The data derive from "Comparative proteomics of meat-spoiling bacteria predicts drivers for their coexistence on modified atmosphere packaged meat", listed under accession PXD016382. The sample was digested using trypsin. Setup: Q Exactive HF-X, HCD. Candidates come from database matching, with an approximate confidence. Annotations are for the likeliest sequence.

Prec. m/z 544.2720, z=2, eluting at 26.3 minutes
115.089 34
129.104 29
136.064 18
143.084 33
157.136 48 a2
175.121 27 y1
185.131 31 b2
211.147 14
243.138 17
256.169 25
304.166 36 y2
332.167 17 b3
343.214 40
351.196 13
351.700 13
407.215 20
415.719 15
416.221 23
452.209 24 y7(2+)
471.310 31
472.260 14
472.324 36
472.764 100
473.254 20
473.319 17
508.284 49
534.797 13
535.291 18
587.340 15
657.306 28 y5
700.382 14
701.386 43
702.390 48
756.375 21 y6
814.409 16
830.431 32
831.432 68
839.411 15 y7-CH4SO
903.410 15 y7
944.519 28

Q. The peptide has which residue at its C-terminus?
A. Arginine (R)

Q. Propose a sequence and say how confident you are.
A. AIM[+15.9949]VTHDER (99%)

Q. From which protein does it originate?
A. ABC transporter ATP-binding protein (BTBSAS_10224, A0A1D2KCC4, Brochothrix thermosphacta), residues 195 to 203.

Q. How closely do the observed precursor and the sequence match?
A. Computed m/z 544.2637, giving +15.3 ppm error.

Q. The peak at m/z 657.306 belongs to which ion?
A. m/z 657.306 = y5; the last 5 residues (THDER), charge 1+.

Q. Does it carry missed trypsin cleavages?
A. None present.